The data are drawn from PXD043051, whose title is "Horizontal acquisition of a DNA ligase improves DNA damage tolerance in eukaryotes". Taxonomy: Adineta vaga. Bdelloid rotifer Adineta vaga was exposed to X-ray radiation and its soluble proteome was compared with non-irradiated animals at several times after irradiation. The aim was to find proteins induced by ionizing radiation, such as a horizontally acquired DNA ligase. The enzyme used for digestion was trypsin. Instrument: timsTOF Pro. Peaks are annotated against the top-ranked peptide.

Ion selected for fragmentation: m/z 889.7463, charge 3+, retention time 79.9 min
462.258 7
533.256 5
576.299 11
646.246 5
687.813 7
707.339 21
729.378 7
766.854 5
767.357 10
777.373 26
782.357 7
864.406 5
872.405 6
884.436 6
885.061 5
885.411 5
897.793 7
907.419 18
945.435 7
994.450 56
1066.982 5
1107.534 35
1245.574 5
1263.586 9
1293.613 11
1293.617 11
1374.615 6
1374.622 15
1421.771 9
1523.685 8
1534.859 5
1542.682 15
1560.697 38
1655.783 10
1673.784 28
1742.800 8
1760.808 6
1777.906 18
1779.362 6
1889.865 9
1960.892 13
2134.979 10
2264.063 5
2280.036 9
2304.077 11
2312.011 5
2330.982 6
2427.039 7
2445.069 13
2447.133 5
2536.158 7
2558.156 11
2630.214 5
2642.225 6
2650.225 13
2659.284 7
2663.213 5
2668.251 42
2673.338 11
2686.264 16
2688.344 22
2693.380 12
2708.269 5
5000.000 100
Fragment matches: 462.258 = y4, 533.256 = b5, 576.299 = y5, 707.339 = y6, 729.378 = b7, 872.405 = b15-NH3²⁺, 907.419 = y8, 994.450 = y9, 1107.534 = y10, 1293.613 = y11
First choice: ETSSKPVWSEDKWLSEAMNSVEK
P(correct): 90%
Mods: none | Calculated monoisotopic mass: 2666.2534 Da | Intensity explained: 21% | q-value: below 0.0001 | Stretches of unproven order: E1-K5, P6-V7, W8-K12, E16-A17, S20-K23